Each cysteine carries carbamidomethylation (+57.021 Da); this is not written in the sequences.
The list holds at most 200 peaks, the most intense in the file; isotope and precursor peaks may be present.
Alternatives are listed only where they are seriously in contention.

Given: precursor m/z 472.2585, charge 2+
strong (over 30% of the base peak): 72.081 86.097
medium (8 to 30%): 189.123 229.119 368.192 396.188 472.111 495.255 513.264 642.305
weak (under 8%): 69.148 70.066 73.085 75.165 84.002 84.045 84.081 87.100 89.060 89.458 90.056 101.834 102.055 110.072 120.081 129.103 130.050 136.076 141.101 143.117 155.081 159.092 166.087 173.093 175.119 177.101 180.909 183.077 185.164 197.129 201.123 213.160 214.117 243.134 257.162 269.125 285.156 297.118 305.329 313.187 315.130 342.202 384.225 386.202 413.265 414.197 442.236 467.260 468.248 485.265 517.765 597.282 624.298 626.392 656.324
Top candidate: EAGGVVELVA - near certain
Molecular formula: C41H70N10O15
Calculated monoisotopic mass: 942.5022 Da
Precursor neutral mass: 942.502 Da
Peptide ends: one end was not made by the enzyme
Peak assignments: 72.081 [immonium V]; 86.097 [immonium L/I]; 396.188 [b5-H2O]; 189.123 [y2]; 495.255 [b6-H2O]; 642.305 [b7]; 229.119 [VE internal]; 513.264 [b6]; 414.197 [b5]; 297.118 [b4-H2O]; 102.055 [a1]; 185.164 [LV-CO internal]; 90.056 [y1]; 342.202 [VEL internal]; 624.298 [b7-H2O]; 285.156 [AGGV internal]; 87.100 [immonium L/I isotope]; 213.160 [LV internal]; 386.202 [a5]; 201.123 [VE-CO internal]; 183.077 [b2-H2O]; 243.134 [EL internal]; 315.130 [b4]; 214.117 [GGV internal]; 84.045 [immonium E-H2O]; 173.093 [a2]; 73.085 [immonium V isotope]; 313.187 [GGVV internal]

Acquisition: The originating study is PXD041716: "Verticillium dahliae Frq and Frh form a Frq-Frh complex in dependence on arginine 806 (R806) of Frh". organism=Verticillium dahliae JR2. Experimental condition: strain: JR2; material: mycelium; medium: simulated xylem medium; time: 2 days; extract: GFP pull-down eluate. Digestion of the proteins employed trypsin. Instrument for these spectra: Q Exactive HF. Note that fragments of known charge are reported as if singly charged.